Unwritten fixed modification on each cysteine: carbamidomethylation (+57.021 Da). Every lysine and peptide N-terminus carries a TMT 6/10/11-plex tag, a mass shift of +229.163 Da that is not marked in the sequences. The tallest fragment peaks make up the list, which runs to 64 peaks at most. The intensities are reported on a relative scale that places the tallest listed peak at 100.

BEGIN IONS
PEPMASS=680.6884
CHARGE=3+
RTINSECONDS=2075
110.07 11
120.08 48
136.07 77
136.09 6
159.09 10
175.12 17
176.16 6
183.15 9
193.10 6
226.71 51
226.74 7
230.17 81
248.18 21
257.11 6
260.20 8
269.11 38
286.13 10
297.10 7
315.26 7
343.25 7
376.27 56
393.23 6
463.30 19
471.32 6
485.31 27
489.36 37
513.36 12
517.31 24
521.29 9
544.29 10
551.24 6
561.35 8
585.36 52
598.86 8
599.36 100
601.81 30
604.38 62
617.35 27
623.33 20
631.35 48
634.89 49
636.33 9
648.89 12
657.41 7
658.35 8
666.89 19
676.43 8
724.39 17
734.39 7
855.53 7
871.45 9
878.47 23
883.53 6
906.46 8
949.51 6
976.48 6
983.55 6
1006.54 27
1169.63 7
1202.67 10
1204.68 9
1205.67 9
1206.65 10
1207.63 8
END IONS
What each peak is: 230.17 intact tag | 136.07 Y immonium | 376.27 y1 | 120.08 F immonium | 1006.54 b8 | 878.47 b6 | 623.33 y3 | 463.30 y2 | 724.39 y4 | 513.36 b3 | 871.45 y5 | 676.43 b4 | 315.26 a1 | 343.25 b1 | 1169.63 b9 | 949.51 b7
Plausible peptides:
1) LGIYSDAGYFTCSK	almost certain
Modified residues: only the fixed ones | Theoretical neutral mass: 2039.0440 Da | Explained intensity: 33% | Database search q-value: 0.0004 | Order not shown by the fragments: G2-I3, S5-D6

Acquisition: The biological material was derived from Arabidopsis thaliana. Sample conditions: material: whole seedlings. The digesting enzyme was trypsin. For these measurements the instrument was Q Exactive and fragmentation was done by HCD.